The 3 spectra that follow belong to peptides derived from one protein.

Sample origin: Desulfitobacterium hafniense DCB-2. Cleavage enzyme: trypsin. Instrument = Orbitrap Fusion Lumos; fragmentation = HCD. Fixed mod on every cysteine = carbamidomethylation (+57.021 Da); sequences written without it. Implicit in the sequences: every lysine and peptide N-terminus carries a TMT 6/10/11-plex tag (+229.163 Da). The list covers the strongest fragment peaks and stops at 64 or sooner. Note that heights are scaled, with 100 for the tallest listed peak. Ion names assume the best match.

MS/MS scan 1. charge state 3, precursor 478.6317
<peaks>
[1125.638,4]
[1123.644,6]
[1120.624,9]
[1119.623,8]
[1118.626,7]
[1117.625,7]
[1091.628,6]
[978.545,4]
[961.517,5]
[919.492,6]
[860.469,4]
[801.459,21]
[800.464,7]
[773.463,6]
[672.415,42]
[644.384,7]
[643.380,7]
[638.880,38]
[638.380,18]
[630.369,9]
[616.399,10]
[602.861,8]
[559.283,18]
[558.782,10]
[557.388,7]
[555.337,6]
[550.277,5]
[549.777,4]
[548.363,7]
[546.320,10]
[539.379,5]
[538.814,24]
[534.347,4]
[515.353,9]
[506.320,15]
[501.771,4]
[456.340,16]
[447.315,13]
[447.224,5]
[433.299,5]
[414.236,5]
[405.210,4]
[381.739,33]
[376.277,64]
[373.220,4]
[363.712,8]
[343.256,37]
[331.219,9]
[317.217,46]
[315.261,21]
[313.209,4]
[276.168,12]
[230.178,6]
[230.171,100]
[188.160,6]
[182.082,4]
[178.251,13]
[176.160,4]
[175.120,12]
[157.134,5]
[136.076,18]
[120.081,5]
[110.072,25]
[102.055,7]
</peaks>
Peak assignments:
- y1 +K, 376.277
- y3++ +TR, 317.217
- y4++ +E, 381.739
- y6 +TD, 978.545
- y7 +I, 1091.628
- y7++, 546.320
- b1 +I, 343.256
- b2 +I, 456.340
- b3 +T, 557.388
- b4 +D, 672.415
- b5 +E, 801.459
- y2-NH3, 515.353
- y3-NH3, 616.399
- y5-NH3, 860.469
- y6-NH3, 961.517
- b3-H2O, 539.379
- a1, 315.261
- a5, 773.463
- E immonium, 102.055
- cleaved tag, 230.171
Assignment: IITDETRK (99%)

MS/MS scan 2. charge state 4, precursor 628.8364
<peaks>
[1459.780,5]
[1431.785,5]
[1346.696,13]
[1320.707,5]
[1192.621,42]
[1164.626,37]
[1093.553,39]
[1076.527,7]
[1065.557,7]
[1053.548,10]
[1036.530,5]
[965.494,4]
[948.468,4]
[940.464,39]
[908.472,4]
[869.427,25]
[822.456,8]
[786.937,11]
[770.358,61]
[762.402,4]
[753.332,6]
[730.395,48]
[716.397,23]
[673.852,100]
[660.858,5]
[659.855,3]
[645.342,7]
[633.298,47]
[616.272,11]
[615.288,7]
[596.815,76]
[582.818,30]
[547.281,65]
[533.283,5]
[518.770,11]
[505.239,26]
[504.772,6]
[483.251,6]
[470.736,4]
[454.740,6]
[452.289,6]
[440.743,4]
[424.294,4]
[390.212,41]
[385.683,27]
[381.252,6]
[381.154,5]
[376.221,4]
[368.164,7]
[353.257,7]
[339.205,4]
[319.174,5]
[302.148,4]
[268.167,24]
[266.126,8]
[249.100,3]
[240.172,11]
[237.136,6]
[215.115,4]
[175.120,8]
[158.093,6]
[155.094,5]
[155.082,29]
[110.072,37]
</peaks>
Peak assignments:
- y1 +R, 175.120
- y3 +SG, 319.174
- y4 +A, 390.212
- y5 +D, 505.239
- y6 +Q, 633.298
- y7 +H, 770.358
- y7++, 385.683
- y8 +V, 869.427
- y9 +A, 940.464
- y9++, 470.736
- y10 +I, 1053.548
- y13 +PGL, 1320.707
- y13++, 660.858
- b5, 908.472
- b5++, 454.740
- b6 +G, 965.494
- b6++, 483.251
- b7 +A, 1036.530
- b7++, 518.770
- b8 +G, 1093.553
- b8++, 547.281
- b9 +V, 1192.621
- b9++, 596.815
- b10++ +P, 645.342
- b11 +G, 1346.696
- b11++, 673.852
- b12 +L, 1459.780
- b12++, 730.395
- b13++ +I, 786.937
- b14++ +A, 822.456
- y1-NH3, 158.093
- y2-NH3, 215.115
- y3-NH3, 302.148
- y6-H2O, 615.288
- y6-NH3, 616.272
- y7-NH3, 753.332
- b4-NH3, 762.402
- b6-NH3, 948.468
- b8-NH3, 1076.527
- a8, 1065.557
- a9, 1164.626
- a12, 1431.785
- internal PG, 155.082
- internal VH, 237.136
- internal HQ, 266.126
- internal PGL, 268.167
- internal HQD, 381.154
- internal PGLI, 381.252
- internal PGLIA, 452.289
- H immonium, 110.072
Assignment: RTYEEGAGVPGLIAVHQDASGR (99%)

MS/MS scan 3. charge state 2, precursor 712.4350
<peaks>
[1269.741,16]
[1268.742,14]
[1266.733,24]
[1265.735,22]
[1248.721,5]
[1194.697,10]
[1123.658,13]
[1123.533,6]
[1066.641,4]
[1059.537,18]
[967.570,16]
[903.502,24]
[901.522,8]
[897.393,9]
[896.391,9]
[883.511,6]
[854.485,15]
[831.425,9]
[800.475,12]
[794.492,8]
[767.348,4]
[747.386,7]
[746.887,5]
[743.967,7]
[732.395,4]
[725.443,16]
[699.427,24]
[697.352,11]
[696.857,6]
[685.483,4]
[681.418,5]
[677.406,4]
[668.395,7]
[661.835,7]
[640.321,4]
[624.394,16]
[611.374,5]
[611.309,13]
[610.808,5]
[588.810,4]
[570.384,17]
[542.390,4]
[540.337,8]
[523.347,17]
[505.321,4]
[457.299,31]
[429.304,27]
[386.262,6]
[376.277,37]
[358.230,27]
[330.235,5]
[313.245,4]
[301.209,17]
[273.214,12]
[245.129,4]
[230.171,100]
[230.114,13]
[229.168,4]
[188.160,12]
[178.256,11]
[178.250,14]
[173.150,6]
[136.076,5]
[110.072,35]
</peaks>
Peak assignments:
- y1 +K, 376.277
- y2 +F, 523.347
- y3 +T, 624.394
- y4 +T, 725.443
- y5 +E, 854.485
- y6 +L, 967.570
- y7 +V, 1066.641
- y8 +G, 1123.658
- b1 +A, 301.209
- b2 +G, 358.230
- b3 +V, 457.299
- b4 +L, 570.384
- b5 +E, 699.427
- b6 +T, 800.475
- b7 +T, 901.522
- b5-H2O, 681.418
- b7-H2O, 883.511
- a1, 273.214
- a2, 330.235
- a3, 429.304
- a4, 542.390
- cleaved tag, 230.171
Assignment: AGVLETTFK (99%)

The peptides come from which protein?
Ketol-acid reductoisomerase (NADP(+)) (ilvC, B8FU98).

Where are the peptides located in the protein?
RTYEEGAGVPGLIAVHQDASGR (139-160), AGVLETTFK (177-185), IITDETRK (266-273).

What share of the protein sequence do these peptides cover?
39 of 333 amino acid residues (12%).